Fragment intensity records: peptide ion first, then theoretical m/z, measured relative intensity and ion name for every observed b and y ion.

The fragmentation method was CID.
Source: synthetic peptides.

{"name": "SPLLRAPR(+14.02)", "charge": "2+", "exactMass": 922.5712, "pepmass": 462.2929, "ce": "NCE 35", "mz_array": [185.092,189.135,257.166,284.184,286.187,298.176,313.708,319.703,357.224,368.229,370.250,411.260,418.777,513.326,567.361,626.410,638.398,735.451,739.494], "intensity_array": [22,43,5,2,44,57,23,2,100,5,40,19,39,13,50,20,39,21,6], "ann": ["b2","y1","y4++","b5++","y2","b3","y5++","b6++","y3","b7++","y6++","b4","y7++","y4","b5","y5","b6","b7","y6"]}

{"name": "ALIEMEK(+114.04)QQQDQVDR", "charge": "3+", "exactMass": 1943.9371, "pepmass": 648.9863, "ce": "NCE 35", "mz_array": [185.128,290.146,298.213,380.683,389.214,427.255,444.712,508.741,517.273,529.271,558.296,593.300,629.810,632.300,657.330,687.338,694.332,714.843,759.852,760.358,778.872,824.373,828.406,880.915,885.920,888.417,929.476,937.457,1016.476,1057.535,1185.593], "intensity_array": [3,8,12,4,8,14,16,29,10,5,11,12,25,30,4,11,26,4,51,69,6,84,3,100,5,9,16,1,3,8,3], "ann": ["b2","y2","b3","y6++","y3","b4","y7++","y8++","y4","b8++","b5","b9++","y9++","y5","b10++","b6","y10++","b11++","y11++","y6","b12++","y12++","b13++","y13++","b14++","y7","b7","y14++","y8","b8","b9"]}

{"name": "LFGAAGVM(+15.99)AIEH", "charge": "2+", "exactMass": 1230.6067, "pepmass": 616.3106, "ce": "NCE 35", "mz_array": [261.160,285.119,318.181,358.176,386.687,389.218,398.203,422.205,457.724,460.255,469.241,486.234,517.277,559.769,715.344,763.381,772.366,834.418,843.403,914.440,947.502,971.461,1076.544,1118.530], "intensity_array": [19,7,18,3,1,16,8,8,2,28,14,23,9,34,18,8,100,7,75,12,7,85,9,1], "ann": ["b2","y2","b3","y6++","y7++","b4","y3","y8++","y9++","b5","y4","y10++","b6","y11++","y6","b8","y7","b9","y8","y9","b10","y10","b11","y11"]}

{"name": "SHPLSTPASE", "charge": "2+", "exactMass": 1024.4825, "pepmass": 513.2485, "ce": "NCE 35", "mz_array": [148.060,225.098,235.092,261.637,306.130,322.151,360.687,396.206,403.182,435.235,439.722,469.733,504.230,522.267,591.262,623.315,704.346,720.367,791.405,801.399,878.437], "intensity_array": [3,10,31,6,1,1,3,14,82,17,54,24,100,10,6,47,6,3,72,10,53], "ann": ["y1","b2","y2","b5++","y3","b3","b7++","b8++","y4","b4","b9++","y9++","y5","b5","y6","b6","y7","b7","b8","y8","b9"]}

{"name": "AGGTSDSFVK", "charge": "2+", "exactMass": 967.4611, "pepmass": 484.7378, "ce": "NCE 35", "mz_array": [147.113,186.087,246.181,287.135,420.709,449.219,595.309,682.341,783.388,822.363,840.410,897.431], "intensity_array": [12,6,12,24,24,6,29,100,18,29,47,12], "ann": ["y1","b3","y2","b4","y8++","y9++","y5","y6","y7","b9","y8","y9"]}